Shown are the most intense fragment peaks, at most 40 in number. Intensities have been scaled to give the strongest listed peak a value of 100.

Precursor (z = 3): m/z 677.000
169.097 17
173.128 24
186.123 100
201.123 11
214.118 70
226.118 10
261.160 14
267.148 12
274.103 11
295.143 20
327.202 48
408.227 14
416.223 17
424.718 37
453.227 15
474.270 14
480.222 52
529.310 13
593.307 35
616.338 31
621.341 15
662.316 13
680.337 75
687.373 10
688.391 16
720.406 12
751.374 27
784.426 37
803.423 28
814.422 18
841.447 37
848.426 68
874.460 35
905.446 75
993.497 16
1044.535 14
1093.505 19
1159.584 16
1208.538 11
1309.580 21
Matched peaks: 169.097 is int PA | 173.128 is int VT-CO | 186.123 is a2 | 201.123 is int VT | 214.118 is b2 | 226.118 is int GPA | 261.160 is int IF | 267.148 is int FF-CO | 274.103 is int TDG | 295.143 is int FF | 327.202 is b3 | 408.227 is int IFF | 416.223 is y4-CH4SO | 424.718 is y8++ | 453.227 is y9++ | 474.270 is b4 | 480.222 is y4 | 529.310 is y5-CH4SO | 593.307 is y5 | 616.338 is y6-CH4SO | 621.341 is b5 | 680.337 is y6 | 687.373 is y7-CH4SO | 720.406 is b6 | 751.374 is y7 | 784.426 is y8-CH4SO | 841.447 is y9-CH4SO | 848.426 is y8 | 905.446 is y9 | 993.497 is b9 | 1093.505 is y11 | 1208.538 is y12 | 1309.580 is y13
Peptide: NVIFFVTDGMGPASLSM(+15.99)AR (99%)
Mods: oxidation on M17
Molecular formula: C89H141N23O27S2
Calculated mass: 2027.9809 Da
Backbone bonds with an ion: 14 of 18
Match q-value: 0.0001
Organism: Saccharomyces cerevisiae
Measured neutral mass: 2027.978 Da

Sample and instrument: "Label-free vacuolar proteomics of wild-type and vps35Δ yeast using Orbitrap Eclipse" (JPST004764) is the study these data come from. The sample was obtained from Saccharomyces cerevisiae. Experimental condition: strain: BY4741; material: isolated vacuoles; genotype: vps35 deletion; time: stationary phase. Proteins were cut into peptides with trypsin. Mass spectrometer: Orbitrap Eclipse. Fragmentation method: HCD.